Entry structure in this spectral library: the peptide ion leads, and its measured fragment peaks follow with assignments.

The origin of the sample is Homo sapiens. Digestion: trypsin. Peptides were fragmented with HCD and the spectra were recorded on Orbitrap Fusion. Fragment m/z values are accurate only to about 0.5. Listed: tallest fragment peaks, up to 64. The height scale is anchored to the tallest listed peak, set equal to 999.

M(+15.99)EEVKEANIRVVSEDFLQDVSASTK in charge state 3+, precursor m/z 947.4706
129.10	155	y1-H2O
147.18	98	y1
185.06	67	?
213.13	55	?
248.25	97	y2
249.10	87	?
259.09	75	b2-H2O
277.09	189	b2
323.14	54	?
335.21	153	y3
342.17	110	?
406.20	372	y4 or b3
407.11	98	?
441.24	74	?
477.18	75	a4
493.28	215	y5
494.29	73	y5 isotope
505.16	184	b4
548.30	57	y10 2+
570.43	96	?
592.37	206	y6
593.39	67	y6 isotope
608.53	64	?
609.39	63	?
649.59	63	?
697.18	58	?
706.42	165	?
707.53	253	y7
708.58	170	?
751.50	78	b13 2+
762.27	72	b6
780.52	129	?
812.70	129	?
835.45	158	y8
855.80	158	y23 3+
873.68	287	b15 2+
874.57	119	?
887.57	135	?
926.34	999	?
926.96	906	?
941.65	295	precursor-H2O 3+
942.36	384	?
1003.80	222	b17 2+
1004.75	218	?
1039.95	183	y19 2+
1040.66	139	?
1095.65	222	y10
1096.63	122	y10 isotope
1104.83	601	y20 2+
1105.72	174	?
1125.84	343	?
1168.88	571	y21 2+
1169.65	260	?
1175.39	137	?
1210.56	90	y11
1218.35	396	y22 2+ or b21 2+
1219.27	200	?
1273.96	99	?
1282.93	236	y23 2+
1283.82	117	?
1339.64	54	y12
1347.32	63	y24 2+
1352.87	58	?
1426.68	91	y13
ID confidence: 0.99

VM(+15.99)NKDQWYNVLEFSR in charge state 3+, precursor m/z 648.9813
129.11	293	?
130.11	240	?
136.10	987	imm Y
159.11	378	imm W
166.08	248	?
175.12	180	y1
223.10	155	?
235.14	113	?
244.18	115	y2-H2O
247.16	113	b2
249.13	181	?
278.10	123	?
345.14	124	?
348.14	210	?
358.20	106	?
366.19	108	?
373.14	172	?
392.29	107	?
409.25	290	y3
430.07	132	?
445.64	226	?
446.37	152	?
459.55	151	?
486.32	132	?
502.37	218	?
504.33	304	?
527.36	200	?
538.30	491	y4
541.35	204	b8 2+
589.82	201	?
631.33	289	?
633.37	263	y5-H2O
651.37	999	y5
652.37	398	y5 isotope
732.41	202	b6
745.44	159	?
746.44	240	?
749.53	154	?
750.45	383	y6
751.44	192	y6 isotope
811.15	255	?
812.05	196	?
847.44	235	y7-NH3
861.50	203	?
864.55	722	y7
865.50	295	y7 isotope
902.55	116	?
915.72	122	?
918.43	169	b7
919.60	144	?
932.50	157	?
945.62	123	?
1003.60	201	?
1004.68	127	?
1027.52	266	y8
1028.57	186	y8 isotope
1043.53	129	?
1047.56	262	?
1134.56	184	?
1139.46	65	?
1140.42	82	?
1141.59	88	?
1195.50	52	b9
1213.74	68	y9
ID confidence: 0.99